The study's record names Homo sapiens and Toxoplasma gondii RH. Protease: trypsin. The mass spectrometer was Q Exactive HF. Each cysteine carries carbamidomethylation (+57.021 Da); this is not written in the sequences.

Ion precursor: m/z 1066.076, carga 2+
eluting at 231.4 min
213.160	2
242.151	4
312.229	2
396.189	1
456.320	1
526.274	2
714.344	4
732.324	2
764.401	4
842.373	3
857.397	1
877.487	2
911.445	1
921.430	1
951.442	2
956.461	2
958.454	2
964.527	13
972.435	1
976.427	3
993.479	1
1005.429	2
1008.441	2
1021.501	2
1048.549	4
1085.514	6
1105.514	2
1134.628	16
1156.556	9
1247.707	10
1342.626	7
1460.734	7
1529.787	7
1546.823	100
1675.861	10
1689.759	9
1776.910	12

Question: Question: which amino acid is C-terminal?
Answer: Arginine, symbol R.

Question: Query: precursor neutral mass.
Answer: Computed: 2130.137 Da. Method: (m/z − 1.00728) × 2.

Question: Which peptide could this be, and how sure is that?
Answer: LQITEPSDIAVSLYQANLR (99%)

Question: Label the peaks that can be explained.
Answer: 242.151 b2; 764.401 y6; 877.487 y7; 964.527 y8; 1134.628 y10; 1247.707 y11; 1529.787 y14-NH3; 1546.823 y14; 1675.861 y15; 1776.910 y16
Another precursor seems to contribute: AAAPEGGMTWAELESTTMFK, 2+, precursor 1064.49. Ions: 714.344 y6; 1085.514 y9; 1156.556 y10; 1342.626 y11